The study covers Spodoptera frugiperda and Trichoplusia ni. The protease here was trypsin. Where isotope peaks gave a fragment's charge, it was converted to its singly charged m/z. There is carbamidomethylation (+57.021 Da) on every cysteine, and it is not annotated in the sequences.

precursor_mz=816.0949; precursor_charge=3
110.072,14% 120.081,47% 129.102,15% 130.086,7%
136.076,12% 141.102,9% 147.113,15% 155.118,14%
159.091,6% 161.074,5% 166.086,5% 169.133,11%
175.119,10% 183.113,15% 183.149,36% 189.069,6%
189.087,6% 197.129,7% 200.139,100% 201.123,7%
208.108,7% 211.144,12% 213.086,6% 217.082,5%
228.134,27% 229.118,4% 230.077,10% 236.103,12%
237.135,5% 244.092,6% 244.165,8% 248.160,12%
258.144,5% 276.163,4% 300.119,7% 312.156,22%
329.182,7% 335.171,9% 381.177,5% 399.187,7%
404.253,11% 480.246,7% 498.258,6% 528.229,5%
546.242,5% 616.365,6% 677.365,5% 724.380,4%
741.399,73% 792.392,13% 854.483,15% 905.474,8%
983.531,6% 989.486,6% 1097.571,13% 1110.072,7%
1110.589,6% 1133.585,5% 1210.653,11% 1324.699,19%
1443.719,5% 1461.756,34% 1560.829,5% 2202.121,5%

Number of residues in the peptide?
It has 21 residues.

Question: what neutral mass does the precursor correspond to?
Take the m/z, subtract 1.00728, multiply what remains by 3, and you get 2445.263 Da.

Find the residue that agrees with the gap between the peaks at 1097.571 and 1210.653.
With a residue mass of 113.084, leucine or isoleucine (L/I) matches the gap of 113.082.

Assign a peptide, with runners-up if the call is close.
NITSELDLVHNLNELPQNLNR
Estimated probability: 99%

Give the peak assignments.
110.072 -> immonium H, 175.119 -> y1, 183.149 -> int(LP-CO), 189.087 -> int(TS), 200.139 -> a2, 201.123 -> int(LD-CO), 211.144 -> int(LP), 217.082 -> int(SE), 228.134 -> b2, 229.118 -> int(LD), 237.135 -> int(VH), 244.092 -> int(NE), 312.156 -> b3-NH3, 329.182 -> b3, 399.187 -> b4-NH3, 528.229 -> b5-NH3, 724.380 -> y6-NH3, 741.399 -> y6, 854.483 -> y7, 983.531 -> y8, 1097.571 -> y9, 1110.072 -> y19(2+), 1210.653 -> y10, 1324.699 -> y11, 1461.756 -> y12, 1560.829 -> y13, 2202.121 -> y19-NH3

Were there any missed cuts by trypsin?
No, none.

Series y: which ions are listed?
y1, y6, y7, y8, y9, y10, y11, y12, y13 and y19.

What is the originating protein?
Zinc finger protein 563 (LOC118280342, A0A9R0DJJ1, Spodoptera frugiperda), residues 96 to 116; it is shared, with other genes numbering 1.